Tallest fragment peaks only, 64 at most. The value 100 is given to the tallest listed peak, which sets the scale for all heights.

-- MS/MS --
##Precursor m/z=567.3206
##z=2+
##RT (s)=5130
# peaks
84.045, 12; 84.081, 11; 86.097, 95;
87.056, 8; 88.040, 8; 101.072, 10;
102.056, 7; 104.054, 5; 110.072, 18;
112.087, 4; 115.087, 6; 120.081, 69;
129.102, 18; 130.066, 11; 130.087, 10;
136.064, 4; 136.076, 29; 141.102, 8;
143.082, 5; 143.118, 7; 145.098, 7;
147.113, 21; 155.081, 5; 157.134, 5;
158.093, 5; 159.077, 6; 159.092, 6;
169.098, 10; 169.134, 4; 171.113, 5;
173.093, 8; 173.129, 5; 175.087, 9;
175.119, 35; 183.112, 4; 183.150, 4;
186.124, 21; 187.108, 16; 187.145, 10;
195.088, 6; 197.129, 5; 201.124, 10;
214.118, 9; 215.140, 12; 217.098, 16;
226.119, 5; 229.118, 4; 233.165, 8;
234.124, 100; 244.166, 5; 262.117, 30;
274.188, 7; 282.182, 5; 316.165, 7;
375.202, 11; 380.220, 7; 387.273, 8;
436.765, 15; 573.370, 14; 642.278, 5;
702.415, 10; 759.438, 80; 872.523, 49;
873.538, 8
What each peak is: y1+ +R = 175.119, y2+ +V = 274.188, y3+ +I = 387.273, y4+ +K(cm) = 573.370, y5+ +E = 702.415, y6+ +G = 759.438, y6++ = 380.220, y7+ +L = 872.523, y7++ = 436.765, b2+ +NF = 262.117, b3+ +L = 375.202, y1-NH3+ = 158.093, a1+ = 87.056, a2+ = 234.124, internal LG-CO = 143.118, internal LG = 171.113, immonium E-H2O = 84.045, immonium L/I = 86.097, immonium E = 102.056, immonium R-NH3 = 112.087, immonium F = 120.081
Likeliest peptide: NFLGEK(cm)IVR - moderate

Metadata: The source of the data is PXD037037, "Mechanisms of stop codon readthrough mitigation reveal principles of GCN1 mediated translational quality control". Organisms in this study: Caenorhabditis elegans and Homo sapiens. Digest: trypsin. Note that the data were acquired on Q Exactive HF with HCD fragmentation.